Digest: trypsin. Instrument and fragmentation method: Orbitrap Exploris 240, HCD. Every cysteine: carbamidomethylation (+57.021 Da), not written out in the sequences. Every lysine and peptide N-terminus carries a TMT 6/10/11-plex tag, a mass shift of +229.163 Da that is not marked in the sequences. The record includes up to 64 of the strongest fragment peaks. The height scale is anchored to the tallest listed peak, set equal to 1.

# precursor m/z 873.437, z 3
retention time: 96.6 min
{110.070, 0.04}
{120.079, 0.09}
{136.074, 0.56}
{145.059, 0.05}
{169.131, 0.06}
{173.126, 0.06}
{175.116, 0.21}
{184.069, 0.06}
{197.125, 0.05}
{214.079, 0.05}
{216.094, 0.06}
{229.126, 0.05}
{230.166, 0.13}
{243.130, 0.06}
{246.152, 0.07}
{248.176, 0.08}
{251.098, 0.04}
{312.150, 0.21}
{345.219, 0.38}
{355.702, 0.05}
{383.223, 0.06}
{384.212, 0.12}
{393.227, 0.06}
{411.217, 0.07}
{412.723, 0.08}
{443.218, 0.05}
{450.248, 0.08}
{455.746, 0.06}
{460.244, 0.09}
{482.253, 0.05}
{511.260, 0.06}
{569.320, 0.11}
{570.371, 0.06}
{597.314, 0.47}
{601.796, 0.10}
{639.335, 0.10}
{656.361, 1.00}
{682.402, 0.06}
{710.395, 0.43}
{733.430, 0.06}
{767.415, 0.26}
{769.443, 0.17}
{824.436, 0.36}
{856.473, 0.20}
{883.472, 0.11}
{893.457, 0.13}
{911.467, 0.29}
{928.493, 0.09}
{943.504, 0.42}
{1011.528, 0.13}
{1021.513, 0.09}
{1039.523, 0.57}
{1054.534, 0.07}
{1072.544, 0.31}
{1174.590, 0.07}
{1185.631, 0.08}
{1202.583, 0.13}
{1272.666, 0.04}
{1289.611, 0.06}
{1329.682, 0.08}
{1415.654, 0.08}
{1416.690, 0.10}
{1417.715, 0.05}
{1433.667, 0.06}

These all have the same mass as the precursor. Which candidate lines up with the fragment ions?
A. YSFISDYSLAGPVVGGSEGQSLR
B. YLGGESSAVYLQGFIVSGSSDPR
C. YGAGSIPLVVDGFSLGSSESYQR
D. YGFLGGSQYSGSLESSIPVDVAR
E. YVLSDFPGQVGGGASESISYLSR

Candidate D: YGFLGGSQYSGSLESSIPVDVAR. In terms of matched b and y ions, the counts are 3 for A, 2 for B, 3 for C, 23 for D and 2 for E.

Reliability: 0.99
Explained peaks: 175.116 y1, 246.152 y2, 345.219 y3, 460.244 y4, 656.361 y6, 769.443 y7, 856.473 y8, 943.504 y9, 1072.544 y10, 1185.631 y11, 1272.666 y12, 1329.682 y13, 393.227 b1, 450.248 b2, 597.314 b3, 710.395 b4, 767.415 b5, 824.436 b6, 911.467 b7, 1039.523 b8, 1202.583 b9, 1289.611 b10, 1433.667 b12, 229.126 y2-NH3, 443.218 y4-NH3, 639.335 y6-NH3, 1054.534 y10-H2O, 893.457 b7-H2O, 1021.513 b8-H2O, 1415.654 b12-H2O, 569.320 a3, 682.402 a4, 883.472 a7, 1011.528 a8, 1174.590 a9, 145.059 int. GS, 169.131 int. PV-CO, 197.125 int. PV, 216.094 int. SQ, 243.130 int. LE, 251.098 int. YS, 312.150 int. PVD, 411.217 int. PVDV, 482.253 int. PVDVA, 120.079 immonium F, 136.074 immonium Y, 230.166 whole tag